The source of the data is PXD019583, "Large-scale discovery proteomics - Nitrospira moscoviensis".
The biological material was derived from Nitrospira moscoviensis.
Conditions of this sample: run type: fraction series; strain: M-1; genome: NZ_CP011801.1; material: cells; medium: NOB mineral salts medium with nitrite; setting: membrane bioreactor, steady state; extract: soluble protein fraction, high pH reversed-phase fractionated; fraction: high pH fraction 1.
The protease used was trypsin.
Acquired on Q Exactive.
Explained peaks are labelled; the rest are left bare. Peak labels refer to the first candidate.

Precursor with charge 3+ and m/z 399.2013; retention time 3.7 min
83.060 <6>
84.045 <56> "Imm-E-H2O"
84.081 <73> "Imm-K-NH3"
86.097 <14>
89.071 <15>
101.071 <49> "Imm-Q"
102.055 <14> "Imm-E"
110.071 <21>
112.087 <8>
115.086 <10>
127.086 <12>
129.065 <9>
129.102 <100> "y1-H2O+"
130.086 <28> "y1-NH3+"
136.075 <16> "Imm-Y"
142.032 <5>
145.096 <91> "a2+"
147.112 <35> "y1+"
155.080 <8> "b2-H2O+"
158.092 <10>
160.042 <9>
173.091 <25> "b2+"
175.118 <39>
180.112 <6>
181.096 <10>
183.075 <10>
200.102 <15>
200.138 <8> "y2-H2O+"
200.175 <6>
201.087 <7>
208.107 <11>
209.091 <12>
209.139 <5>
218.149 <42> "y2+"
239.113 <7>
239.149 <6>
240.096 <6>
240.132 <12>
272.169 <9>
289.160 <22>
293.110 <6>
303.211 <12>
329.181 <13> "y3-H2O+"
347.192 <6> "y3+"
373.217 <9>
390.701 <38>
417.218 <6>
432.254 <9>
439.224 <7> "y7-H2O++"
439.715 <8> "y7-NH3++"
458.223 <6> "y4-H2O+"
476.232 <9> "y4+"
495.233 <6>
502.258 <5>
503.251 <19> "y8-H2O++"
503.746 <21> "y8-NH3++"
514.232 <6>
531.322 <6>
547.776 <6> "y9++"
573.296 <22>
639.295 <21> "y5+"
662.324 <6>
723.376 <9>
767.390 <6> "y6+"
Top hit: TAQQKYEEAK, very high, 99%
Formula: C51H82N14O19 | Precursor mass error: -5.0 ppm | Matched intensity: 60% | Backbone bonds with an ion: 8 of 9 | Protein: Putative dihem cytochrome c (NITMOv2_0741, A0A0K2G990) | Protein positions: 155-164 | Organism: Nitrospira moscoviensis | Neutral mass: 1194.582 Da